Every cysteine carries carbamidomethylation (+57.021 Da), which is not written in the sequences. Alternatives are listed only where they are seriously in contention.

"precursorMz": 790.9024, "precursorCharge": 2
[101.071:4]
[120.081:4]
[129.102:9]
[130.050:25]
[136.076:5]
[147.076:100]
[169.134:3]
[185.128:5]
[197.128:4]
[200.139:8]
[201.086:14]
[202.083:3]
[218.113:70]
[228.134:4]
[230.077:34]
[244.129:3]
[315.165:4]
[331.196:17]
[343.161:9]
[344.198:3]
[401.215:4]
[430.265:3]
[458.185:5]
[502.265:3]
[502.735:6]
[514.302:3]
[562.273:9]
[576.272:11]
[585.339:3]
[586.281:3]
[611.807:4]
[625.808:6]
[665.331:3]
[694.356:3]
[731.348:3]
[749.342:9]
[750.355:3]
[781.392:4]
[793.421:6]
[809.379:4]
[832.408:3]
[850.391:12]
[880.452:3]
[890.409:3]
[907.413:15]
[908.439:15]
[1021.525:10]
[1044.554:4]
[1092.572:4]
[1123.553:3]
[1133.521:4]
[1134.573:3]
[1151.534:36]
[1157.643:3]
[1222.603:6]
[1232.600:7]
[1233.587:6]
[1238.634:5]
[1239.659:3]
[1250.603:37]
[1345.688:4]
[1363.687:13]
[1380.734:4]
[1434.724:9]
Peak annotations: 147.08 y1+ | 218.11 y2+ | 1250.60 b11+ | 1151.53 b10+ | 230.08 b2+ | 130.05 y1-NH3+ | 331.20 y3+ | 907.41 b8+ | 201.09 y2-NH3+ | 1363.69 b12+ | 850.39 b7+ | 576.27 b10++ | 749.34 b6+ | 343.16 b3+ | 1434.72 b13+ | 200.14 int NI-CO | 1232.60 b11-H2O+ | 502.74 b9++ | 1233.59 b11-NH3+ | 625.81 b11++ | 1222.60 a11+ | 458.19 b4+ | 1238.63 y11+ | 136.08 Y immonium | 185.13 int LA | 101.07 Q immonium | 315.17 a3+ | 1133.52 b10-H2O+ | 120.08 F immonium | 401.22 int GPFV | 228.13 int NI | 430.27 y4+ | 586.28 b5+ | 344.20 int PFV | 244.13 int DK | 202.08 a2+
Putative peptide: DNIDKYTGPFVLAQ, 99%
Chemical formula: C72H109N17O23; Calculated mass: 1579.7882 Da; Intensity explained: 80%; Bonds covered: 12 of 13; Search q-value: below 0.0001; Neutral mass: 1579.790 Da

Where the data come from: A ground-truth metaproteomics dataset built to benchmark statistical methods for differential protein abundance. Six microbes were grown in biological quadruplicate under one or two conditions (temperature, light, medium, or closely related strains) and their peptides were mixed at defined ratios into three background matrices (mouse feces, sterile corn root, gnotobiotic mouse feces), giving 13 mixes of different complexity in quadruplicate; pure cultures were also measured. For digestion, trypsin was used. Precursors were fragmented using HCD; instrument: Orbitrap Exploris 480.